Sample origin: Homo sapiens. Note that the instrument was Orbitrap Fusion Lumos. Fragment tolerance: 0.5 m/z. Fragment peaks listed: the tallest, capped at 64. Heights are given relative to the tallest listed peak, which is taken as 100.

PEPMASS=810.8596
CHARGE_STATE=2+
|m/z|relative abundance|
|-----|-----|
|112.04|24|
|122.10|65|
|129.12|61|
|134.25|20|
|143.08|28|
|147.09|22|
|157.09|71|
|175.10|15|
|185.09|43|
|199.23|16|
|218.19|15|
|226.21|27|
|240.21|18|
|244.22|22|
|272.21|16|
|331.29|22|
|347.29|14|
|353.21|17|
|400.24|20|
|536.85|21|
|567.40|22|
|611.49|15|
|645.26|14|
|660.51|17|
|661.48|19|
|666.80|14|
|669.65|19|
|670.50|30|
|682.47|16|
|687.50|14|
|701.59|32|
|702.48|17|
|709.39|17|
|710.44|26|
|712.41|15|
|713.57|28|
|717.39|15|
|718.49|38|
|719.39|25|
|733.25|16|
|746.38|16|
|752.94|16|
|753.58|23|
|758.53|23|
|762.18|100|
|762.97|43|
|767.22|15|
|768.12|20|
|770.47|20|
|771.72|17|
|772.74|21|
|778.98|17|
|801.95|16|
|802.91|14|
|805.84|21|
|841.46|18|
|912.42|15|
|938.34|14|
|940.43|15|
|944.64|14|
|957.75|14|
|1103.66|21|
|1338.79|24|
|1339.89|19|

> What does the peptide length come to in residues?
15 residues.

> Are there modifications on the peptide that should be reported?
Yes, list phosphorylation on S9.

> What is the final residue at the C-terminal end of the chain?
That is lysine (K).

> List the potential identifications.
SPPAEEAAS[Phospho]PEKEAK
Certainty: very high, 99%

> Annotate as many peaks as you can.
  147.09 y1+
  218.19 y2+
  347.29 y3+
  701.59 y6+
  185.09 b2+
  353.21 b4+
  611.49 b6+
  682.47 b7+
  753.58 b8+
  129.12 y1-H2O+
  770.47 y7-H3PO4+
  841.46 y8-H3PO4+
  912.42 y9-H3PO4+
  1338.79 y13-H3PO4+
  718.49 y14-H3PO4++
  157.09 a2+
  762.18 p-H3PO4++
  801.95 p-H2O++
  702.48 y6+ isotope
  1339.89 y13-H3PO4+ isotope